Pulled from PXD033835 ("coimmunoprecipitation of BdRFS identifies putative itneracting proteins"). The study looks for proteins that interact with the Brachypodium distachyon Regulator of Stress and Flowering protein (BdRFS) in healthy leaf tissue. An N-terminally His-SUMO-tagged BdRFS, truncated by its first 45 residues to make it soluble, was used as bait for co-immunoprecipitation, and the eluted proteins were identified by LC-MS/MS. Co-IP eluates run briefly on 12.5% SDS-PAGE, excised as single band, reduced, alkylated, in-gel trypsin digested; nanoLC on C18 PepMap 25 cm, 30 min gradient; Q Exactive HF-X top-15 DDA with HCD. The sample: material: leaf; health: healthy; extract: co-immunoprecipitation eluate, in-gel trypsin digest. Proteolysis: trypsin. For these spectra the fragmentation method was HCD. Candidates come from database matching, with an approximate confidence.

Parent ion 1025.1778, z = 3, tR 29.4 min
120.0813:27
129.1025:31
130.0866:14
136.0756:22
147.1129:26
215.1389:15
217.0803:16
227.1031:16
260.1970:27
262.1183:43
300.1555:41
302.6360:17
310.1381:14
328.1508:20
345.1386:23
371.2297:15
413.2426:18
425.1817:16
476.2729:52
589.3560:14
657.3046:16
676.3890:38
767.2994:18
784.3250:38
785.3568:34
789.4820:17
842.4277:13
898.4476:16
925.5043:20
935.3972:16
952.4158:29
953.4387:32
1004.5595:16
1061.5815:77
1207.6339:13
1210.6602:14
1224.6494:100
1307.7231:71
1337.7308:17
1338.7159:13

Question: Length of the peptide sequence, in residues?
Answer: Number of residues: 28.

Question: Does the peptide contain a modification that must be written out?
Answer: No modification to report.

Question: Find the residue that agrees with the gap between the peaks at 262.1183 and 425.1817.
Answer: Gap 163.0634: tyrosine (Y), residue mass 163.0633.

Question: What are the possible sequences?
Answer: FNYSSGQPAPETITDQIYGNTLSISEIK
Assignment confidence: firm, 99%

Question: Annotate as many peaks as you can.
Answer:
147.11: y1+
260.20: y2+
476.27: y4+
589.36: y5+
676.39: y6+
1004.56: y9+
1061.58: y10+
1224.65: y11+
1337.73: y12+
262.12: b2+
425.18: b3+
784.33: b7+
952.42: b9+
129.10: y1-H2O+
130.09: y1-NH3+
371.23: y3-H2O+
767.30: b7-NH3+
935.40: b9-NH3+
215.14: int TI
217.08: int TD
227.10: int PE
310.14: int PET-H2O
328.15: int PET
345.14: int TDQ
657.30: int PETITD
120.08: immonium F
136.08: immonium Y

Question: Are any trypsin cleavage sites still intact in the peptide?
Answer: No missed cleavages.

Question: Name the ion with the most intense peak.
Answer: Identity of m/z 1224.6494: y11+ - the last 11 residues (YGNTLSISEIK), charge 1+.

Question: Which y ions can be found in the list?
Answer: y1, y2, y4, y5, y6, y9, y10, y11 and y12.

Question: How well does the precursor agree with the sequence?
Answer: The error is +6.1 ppm relative to the theoretical m/z of 1025.1715.